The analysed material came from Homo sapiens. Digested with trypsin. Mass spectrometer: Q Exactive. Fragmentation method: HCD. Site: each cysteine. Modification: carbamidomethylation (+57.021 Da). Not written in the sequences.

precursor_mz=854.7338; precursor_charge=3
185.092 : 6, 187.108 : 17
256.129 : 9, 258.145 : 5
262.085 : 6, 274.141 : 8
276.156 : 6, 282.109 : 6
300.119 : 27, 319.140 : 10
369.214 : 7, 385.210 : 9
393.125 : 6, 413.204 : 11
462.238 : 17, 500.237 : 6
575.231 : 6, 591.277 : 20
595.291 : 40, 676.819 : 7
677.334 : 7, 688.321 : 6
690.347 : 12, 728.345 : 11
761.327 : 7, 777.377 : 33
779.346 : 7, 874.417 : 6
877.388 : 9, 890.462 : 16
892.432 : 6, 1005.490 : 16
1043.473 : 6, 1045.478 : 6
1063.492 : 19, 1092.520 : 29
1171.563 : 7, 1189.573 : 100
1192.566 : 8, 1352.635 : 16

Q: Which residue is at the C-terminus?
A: It is lysine (K).

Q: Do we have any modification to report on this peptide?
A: No, there is none to report.

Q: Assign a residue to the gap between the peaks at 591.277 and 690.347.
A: Here the gap is 99.070, a match for valine (V) with its residue mass of 99.068.

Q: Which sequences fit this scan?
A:
* SVSLTCMINGFYPSDISVEWEK (0.99)

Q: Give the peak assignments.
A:
185.092	int(PS)
187.108	b2
256.129	b3-H2O
258.145	y2-H2O
262.085	int(TC)
274.141	b3
276.156	y2
282.109	int(PSD-H2O)
300.119	int(PSD)
319.140	int(NGF)
369.214	b4-H2O
393.125	int(TCM)
413.204	int(PSDI)
462.238	y3
500.237	int(PSDIS)
591.277	y4
595.291	y10²⁺
676.819	y11²⁺
690.347	y5
761.327	b7-H2O
777.377	y6
779.346	b7
874.417	b8-H2O
890.462	y7
892.432	b8
1005.490	y8
1045.478	b10-H2O
1063.492	b10
1092.520	y9
1171.563	y10-H2O
1189.573	y10
1352.635	y11

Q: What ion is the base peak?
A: m/z 1189.573, ion y10, the last 10 residues (PSDISVEWEK), charge 1+.

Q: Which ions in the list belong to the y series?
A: y2, y3, y4, y5, y6, y7, y8, y9, y10 and y11.